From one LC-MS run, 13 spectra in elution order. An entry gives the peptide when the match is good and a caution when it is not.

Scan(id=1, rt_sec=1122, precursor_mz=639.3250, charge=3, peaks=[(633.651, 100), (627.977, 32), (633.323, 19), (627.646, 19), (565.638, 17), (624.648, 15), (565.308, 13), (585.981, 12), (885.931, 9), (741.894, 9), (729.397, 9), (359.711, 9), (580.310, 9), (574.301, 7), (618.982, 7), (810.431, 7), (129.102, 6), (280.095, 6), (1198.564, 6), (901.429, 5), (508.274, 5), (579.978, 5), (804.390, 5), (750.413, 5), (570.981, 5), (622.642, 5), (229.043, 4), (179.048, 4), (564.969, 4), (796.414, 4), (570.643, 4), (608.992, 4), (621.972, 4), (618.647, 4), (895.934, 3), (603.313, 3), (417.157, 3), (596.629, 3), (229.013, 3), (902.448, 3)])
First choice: KYNRRPAETNLRHTC(cam)
Certainty: probable
Mass error: -3.3 ppm; From protein: Glutamine synthetase (GLUL, P15104); Species: Homo sapiens; Residues the ladder does not order: Y2-R5, P6-E8, T9-R12
Assigned peaks: {"precursor-NH3³⁺": 633.651, "precursor-H2O³⁺": 633.323, "y14-NH3²⁺": 885.931, "b12-NH3²⁺": 741.894, "b5²⁺": 359.711, "b13-NH3²⁺": 810.431, "y2": 280.095, "y10": 1198.564, "y7": 901.429, "b8²⁺": 508.274, "y13-NH3²⁺": 804.390, "b12²⁺": 750.413, "y1": 179.048, "y3": 417.157, "y14³⁺": 596.629}

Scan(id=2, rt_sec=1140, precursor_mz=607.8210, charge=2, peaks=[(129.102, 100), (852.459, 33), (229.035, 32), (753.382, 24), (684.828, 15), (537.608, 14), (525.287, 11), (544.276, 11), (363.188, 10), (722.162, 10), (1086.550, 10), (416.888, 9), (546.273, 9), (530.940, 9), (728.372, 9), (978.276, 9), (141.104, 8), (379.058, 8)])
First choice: KPGGGQVEVKSE
Certainty: probable
Mass error: -2.3 ppm; From protein: Microtubule-associated protein tau (MAPT, P10636); Species: Homo sapiens; Residues the ladder does not order: P2-Q6, V7-E8, K10-E12
Assigned peaks: {"b9": 852.459, "b8": 753.382, "b6": 525.287, "y3": 363.188, "y11": 1086.550}

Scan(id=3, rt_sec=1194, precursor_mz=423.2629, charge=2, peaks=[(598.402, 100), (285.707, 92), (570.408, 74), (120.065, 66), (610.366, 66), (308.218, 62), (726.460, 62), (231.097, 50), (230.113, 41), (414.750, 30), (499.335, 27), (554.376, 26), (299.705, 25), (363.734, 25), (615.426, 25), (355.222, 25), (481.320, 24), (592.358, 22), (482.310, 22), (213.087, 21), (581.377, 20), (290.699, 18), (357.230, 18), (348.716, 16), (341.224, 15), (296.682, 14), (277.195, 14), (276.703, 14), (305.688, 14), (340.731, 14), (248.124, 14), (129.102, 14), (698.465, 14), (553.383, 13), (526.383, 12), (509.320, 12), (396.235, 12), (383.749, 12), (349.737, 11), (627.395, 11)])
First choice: KRLTVQT
Certainty: possible
Assigned peaks: {"b5": 598.402, "a5": 570.408, "y1": 120.065, "b6": 726.460, "y2-NH3": 231.097, "y2-H2O": 230.113, "precursor-NH3²⁺": 414.750, "b4": 499.335, "b5²⁺": 299.705, "b6²⁺": 363.734, "b6-NH3²⁺": 355.222, "b4-H2O": 481.320, "b4-NH3": 482.310, "b5-NH3": 581.377, "b5-H2O²⁺": 290.699, "y2": 248.124, "a6": 698.465}

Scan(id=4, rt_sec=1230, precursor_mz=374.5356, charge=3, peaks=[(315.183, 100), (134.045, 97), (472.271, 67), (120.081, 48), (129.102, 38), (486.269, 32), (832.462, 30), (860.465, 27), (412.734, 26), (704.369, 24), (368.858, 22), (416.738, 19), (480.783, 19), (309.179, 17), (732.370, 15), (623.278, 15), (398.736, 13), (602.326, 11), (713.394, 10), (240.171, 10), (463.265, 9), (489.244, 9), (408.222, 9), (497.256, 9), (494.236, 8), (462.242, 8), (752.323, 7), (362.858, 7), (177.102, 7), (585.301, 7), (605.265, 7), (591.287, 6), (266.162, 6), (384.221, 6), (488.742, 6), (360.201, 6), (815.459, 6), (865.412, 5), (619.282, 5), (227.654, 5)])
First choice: KKLEERGFD
Certainty: confident
Mass error: -2.4 ppm; From protein: Barrier-to-autointegration factor (BANF1, O75531); Species: Homo sapiens; Residues the ladder does not order: R6-F8
Assigned peaks: {"y1": 134.045, "imm F": 120.081, "b2²⁺": 129.102, "b8-NH3²⁺": 486.269, "b7-NH3²⁺": 412.734, "precursor-NH3³⁺": 368.858, "y5": 623.278, "b2-NH3": 240.171, "y8²⁺": 497.256, "y4": 494.236, "y6": 752.323, "y5-H2O": 605.265, "b6-NH3²⁺": 384.221, "y8-NH3²⁺": 488.742, "y7": 865.412}

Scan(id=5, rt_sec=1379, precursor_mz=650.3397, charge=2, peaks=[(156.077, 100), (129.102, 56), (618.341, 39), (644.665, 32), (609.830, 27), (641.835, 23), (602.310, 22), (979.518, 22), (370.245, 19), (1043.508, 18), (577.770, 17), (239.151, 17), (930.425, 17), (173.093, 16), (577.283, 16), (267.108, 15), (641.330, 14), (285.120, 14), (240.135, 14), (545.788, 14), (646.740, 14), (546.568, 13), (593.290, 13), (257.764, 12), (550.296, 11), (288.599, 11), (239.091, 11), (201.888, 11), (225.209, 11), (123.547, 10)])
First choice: KQIM(ox)KEIQEH
Certainty: probable
Mass error: -0.3 ppm; From protein: Septin-7 (SEPTIN7, Q16181); Species: Homo sapiens; Residues the ladder does not order: K1-Q2, M4-Q8
Assigned peaks: {"y1": 156.077, "precursor-CH4SO²⁺": 618.341, "precursor-NH3²⁺": 641.835, "y8-CH4SO": 979.518, "b3": 370.245, "y8": 1043.508, "y9-NH3²⁺": 577.770, "b2-H2O": 239.151, "y7": 930.425, "y9-H2O²⁺": 577.283, "y2-H2O": 267.108, "precursor-H2O²⁺": 641.330, "y2": 285.120, "b2-NH3": 240.135}

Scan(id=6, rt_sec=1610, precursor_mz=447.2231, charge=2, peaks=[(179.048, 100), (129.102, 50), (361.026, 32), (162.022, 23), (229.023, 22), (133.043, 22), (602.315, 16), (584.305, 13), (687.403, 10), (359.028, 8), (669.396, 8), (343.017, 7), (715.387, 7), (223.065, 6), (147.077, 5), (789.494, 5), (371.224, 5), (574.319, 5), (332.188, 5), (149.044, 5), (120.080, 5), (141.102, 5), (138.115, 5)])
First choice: KLESGSIC(cam)
Certainty: likely
Assigned peaks: {"y1": 179.048, "imm C(cam)": 133.043, "b6": 602.315, "b6-H2O": 584.305, "a7": 687.403, "b7": 715.387, "b3": 371.224, "a6": 574.319}

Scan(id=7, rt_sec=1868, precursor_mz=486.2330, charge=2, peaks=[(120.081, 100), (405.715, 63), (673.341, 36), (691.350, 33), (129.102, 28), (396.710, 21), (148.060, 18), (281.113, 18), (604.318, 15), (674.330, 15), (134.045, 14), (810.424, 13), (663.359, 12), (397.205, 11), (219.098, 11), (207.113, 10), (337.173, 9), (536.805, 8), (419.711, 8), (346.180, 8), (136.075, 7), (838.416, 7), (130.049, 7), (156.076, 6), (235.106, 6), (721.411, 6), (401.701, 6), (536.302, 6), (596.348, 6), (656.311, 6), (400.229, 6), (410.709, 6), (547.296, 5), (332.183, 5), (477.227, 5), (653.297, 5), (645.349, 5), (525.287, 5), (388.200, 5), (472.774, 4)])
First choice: KRDFGSFD
Certainty: probable
Mass error: +0.6 ppm; From protein: Superoxide dismutase [Mn], mitochondrial (SOD2, P04179); Species: Homo sapiens; Residues the ladder does not order: K1-D3
Assigned peaks: {"imm F": 120.081, "b6-H2O": 673.341, "b6": 691.350, "y2": 281.113, "b5": 604.318, "b6-NH3": 674.330, "y1": 134.045, "a7": 810.424, "a6": 663.359, "int SF-CO": 207.113, "b6-H2O²⁺": 337.173, "b7²⁺": 419.711, "b6²⁺": 346.180, "b7": 838.416, "int SF": 235.106, "b3": 400.229, "b7-H2O²⁺": 410.709, "b4": 547.296, "precursor-H2O²⁺": 477.227}

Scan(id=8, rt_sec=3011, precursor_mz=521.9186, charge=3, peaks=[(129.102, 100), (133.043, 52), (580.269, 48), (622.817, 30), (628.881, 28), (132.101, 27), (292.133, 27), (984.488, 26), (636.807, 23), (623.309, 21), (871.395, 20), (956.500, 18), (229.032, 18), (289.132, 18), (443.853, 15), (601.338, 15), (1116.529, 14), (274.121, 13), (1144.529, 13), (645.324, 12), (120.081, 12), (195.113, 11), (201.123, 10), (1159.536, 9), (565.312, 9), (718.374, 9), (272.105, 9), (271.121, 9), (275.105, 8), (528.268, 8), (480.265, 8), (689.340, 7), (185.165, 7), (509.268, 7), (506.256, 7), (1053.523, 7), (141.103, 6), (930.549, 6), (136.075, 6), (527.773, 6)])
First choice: KC(cam)PALRESC(cam)GLC(cam)L
Certainty: probable
Mass error: -1.8 ppm; From protein: Plexin-A1 (PLXNA1, Q9UIW2); Species: Homo sapiens; Residues the ladder does not order: K1-C2, P3-G10
Assigned peaks: {"imm C(cam)": 133.043, "b10²⁺": 580.269, "y1": 132.101, "y2": 292.133, "b11²⁺": 636.807, "b2": 289.132, "y2-H2O": 274.121, "b10": 1159.536, "b2-NH3": 272.105, "b2-H2O": 271.121}

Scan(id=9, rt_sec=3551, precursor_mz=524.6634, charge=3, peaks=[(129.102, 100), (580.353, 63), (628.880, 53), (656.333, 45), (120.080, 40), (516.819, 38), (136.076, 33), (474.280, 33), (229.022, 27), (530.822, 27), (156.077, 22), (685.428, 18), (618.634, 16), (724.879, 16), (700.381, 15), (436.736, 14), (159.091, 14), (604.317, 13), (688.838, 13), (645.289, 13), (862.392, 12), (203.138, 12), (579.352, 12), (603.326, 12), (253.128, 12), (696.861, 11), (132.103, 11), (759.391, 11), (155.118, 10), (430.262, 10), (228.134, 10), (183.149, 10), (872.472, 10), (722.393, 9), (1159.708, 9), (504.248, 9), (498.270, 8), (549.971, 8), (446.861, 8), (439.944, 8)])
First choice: KALHQRVNIVPILA
Certainty: probable
Mass error: +0.8 ppm; From protein: Septin-4 (SEPTIN4, O43236); Species: Homo sapiens; Residues the ladder does not order: K1-N8, L13-A14
Assigned peaks: {"b10²⁺": 580.353, "b11²⁺": 628.880, "b8²⁺": 474.280, "b9²⁺": 530.822, "b12²⁺": 685.428, "y2": 203.138, "b10": 1159.708}

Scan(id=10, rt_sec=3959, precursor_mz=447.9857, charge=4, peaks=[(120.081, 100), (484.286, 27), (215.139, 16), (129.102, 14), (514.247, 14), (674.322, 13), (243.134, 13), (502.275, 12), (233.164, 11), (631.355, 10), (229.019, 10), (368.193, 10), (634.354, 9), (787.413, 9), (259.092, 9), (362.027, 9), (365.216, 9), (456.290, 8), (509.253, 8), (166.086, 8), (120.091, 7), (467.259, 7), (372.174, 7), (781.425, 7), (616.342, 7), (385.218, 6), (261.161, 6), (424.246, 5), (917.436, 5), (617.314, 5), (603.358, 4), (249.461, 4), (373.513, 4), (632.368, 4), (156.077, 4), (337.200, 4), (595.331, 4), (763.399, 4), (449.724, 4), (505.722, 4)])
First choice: unknown

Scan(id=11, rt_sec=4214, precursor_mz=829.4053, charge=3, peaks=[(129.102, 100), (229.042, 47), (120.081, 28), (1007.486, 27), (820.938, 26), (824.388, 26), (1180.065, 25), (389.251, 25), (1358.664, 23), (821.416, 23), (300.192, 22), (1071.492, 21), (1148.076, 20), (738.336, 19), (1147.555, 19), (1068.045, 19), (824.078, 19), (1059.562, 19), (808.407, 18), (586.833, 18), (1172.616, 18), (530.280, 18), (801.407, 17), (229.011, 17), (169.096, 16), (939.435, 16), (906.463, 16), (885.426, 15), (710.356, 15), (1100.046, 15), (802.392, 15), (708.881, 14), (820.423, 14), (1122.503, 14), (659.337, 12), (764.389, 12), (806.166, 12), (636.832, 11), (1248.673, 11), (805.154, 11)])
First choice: KC(cam)SVIRDSLLQDGEFSM(ox)DLRT
Certainty: probable
Mass error: -0.0 ppm; From protein: Profilin-1 (PFN1, P07737); Species: Homo sapiens; Residues the ladder does not order: K1-L9, Q11-D12, G13-E14, S16-D18, L19-T21
Assigned peaks: {"imm F": 120.081, "y9-CH4SO": 1007.486, "y3": 389.251, "y7-CH4SO": 821.416, "int SVI": 300.192, "y9": 1071.492, "y6": 738.336, "b9": 1059.562, "b10²⁺": 586.833, "b9²⁺": 530.280, "b14²⁺": 801.407, "y7": 885.426}

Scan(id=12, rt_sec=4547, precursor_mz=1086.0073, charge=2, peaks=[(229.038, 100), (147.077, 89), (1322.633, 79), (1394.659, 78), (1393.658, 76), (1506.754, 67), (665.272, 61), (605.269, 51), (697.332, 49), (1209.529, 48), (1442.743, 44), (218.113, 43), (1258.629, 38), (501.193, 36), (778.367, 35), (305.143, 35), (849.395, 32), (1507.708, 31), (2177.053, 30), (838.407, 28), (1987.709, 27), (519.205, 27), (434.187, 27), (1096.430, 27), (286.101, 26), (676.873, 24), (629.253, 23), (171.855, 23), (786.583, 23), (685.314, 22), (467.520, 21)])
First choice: KSFC(cam)SM(ox)AGPNLIAIGSSESAQ
Certainty: probable
Mass error: -1.6 ppm; From protein: N(G),N(G)-dimethylarginine dimethylaminohydrolase 1 (DDAH1, O94760); Species: Homo sapiens; Residues the ladder does not order: K1-L11, G15-S17
Assigned peaks: {"y1": 147.077, "b12": 1322.633, "b13 isotope": 1394.659, "b13": 1393.658, "b14": 1506.754, "y7": 665.272, "b11²⁺": 605.269, "b13²⁺": 697.332, "b11": 1209.529, "b14-CH4SO": 1442.743, "y2": 218.113, "b12-CH4SO": 1258.629, "y8": 778.367, "y3": 305.143, "y9": 849.395, "y4": 434.187}

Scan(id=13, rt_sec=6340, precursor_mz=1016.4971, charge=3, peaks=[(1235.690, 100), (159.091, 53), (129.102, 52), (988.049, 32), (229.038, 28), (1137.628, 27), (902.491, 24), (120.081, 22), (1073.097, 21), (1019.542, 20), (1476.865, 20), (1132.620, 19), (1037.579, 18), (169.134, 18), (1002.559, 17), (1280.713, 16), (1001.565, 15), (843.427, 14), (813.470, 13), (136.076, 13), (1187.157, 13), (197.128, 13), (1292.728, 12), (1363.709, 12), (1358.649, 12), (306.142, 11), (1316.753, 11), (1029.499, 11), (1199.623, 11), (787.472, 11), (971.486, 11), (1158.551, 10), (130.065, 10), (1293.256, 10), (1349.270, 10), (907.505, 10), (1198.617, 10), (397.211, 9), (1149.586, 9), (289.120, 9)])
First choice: KNAATEDLWESLENASGKPIAAVMNTWT
Certainty: possible
Assigned peaks: {"imm W": 159.091, "b8": 843.427, "b12": 1358.649, "y2": 306.142, "b9": 1029.499, "b10": 1158.551, "b23²⁺": 1198.617}

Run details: The sample was sourced from Homo sapiens. The sample: material: frontal cortex; clinical group: Alzheimer's disease. The peptides come from proteins digested with Lys-N. Fragment spectra were generated by HCD and measured on Orbitrap Eclipse.